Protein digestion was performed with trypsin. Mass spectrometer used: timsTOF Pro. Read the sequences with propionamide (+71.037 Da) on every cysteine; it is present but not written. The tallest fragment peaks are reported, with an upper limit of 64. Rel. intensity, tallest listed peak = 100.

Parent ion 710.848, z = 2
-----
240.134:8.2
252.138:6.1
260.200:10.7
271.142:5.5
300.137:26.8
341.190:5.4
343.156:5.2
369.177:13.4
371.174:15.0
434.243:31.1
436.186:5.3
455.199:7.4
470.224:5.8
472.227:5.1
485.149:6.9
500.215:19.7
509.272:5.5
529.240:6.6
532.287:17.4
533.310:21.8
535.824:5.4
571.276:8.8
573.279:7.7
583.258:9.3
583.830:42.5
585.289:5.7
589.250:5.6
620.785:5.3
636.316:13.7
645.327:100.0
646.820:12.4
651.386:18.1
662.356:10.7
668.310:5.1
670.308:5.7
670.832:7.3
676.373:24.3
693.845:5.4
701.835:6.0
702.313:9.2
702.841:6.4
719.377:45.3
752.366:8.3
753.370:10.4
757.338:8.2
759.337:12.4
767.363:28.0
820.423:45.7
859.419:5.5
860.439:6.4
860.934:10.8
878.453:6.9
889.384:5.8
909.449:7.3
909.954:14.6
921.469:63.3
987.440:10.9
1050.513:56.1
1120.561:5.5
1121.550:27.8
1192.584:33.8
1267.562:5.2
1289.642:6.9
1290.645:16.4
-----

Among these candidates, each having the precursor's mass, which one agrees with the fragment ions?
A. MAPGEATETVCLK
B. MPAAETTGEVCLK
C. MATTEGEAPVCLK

B
In terms of matched b and y ions, the counts are 8 for A, 18 for B and 6 for C.

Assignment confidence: secure
Fragment ions: {"260.200": "y2", "434.243": "y3", "533.310": "y4", "662.356": "y5", "719.377": "y6", "820.423": "y7", "921.469": "y8", "1050.513": "y9", "1121.550": "y10", "1192.584": "y11", "1289.642": "y12", "645.327": "y12++", "300.137": "b3", "371.174": "b4", "500.215": "b5", "702.313": "b7", "759.337": "b8", "987.440": "b10", "636.316": "y12-H2O++", "583.258": "b6-H2O", "701.835": "prec-H2O++", "240.134": "internal PAA", "369.177": "internal PAAE", "470.224": "internal PAAET", "571.276": "internal PAAETT"}